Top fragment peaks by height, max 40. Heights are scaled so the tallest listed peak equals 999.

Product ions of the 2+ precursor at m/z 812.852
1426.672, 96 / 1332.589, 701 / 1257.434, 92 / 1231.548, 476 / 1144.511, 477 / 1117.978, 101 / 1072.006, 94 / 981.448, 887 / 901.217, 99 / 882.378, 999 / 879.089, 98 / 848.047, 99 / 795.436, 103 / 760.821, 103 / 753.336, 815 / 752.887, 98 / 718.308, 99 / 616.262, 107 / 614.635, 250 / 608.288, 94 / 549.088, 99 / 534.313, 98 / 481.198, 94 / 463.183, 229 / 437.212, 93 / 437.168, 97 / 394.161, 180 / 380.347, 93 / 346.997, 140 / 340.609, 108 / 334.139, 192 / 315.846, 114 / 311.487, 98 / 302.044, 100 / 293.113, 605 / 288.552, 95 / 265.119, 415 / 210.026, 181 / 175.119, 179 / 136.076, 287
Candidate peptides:
1) YETSYVEGMQFDR | secure, 99%
Modifications: none | Monoisotopic mass: 1623.6875 Da | Matched intensity: 69% | Cleavages seen: 8 of 12 | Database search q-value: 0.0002 | Protein match: Chaperonin GroEL (groEL, Q3ZYW8) | Residues: 183-195 | Measured neutral mass: 1623.689 Da | Stretches of unproven order: Y1-E2, G8-Q10, F11-D12
Assigned peaks:
y(1)+ 175.12
y(3)+ 437.21
y(6)+ 753.34
y(7)+ 882.38
y(8)+ 981.45
y(9)+ 1144.51
y(10)+ 1231.55
y(11)+ 1332.59
b(2)+ 293.11
b(3)+ 394.16
b(4)+ 481.20
b(4)-H2O+ 463.18
a(2)+ 265.12
imm(Y) 136.08

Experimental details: The specimen is from Dehalococcoides mccartyi CBDB1. The enzyme used for digestion was trypsin.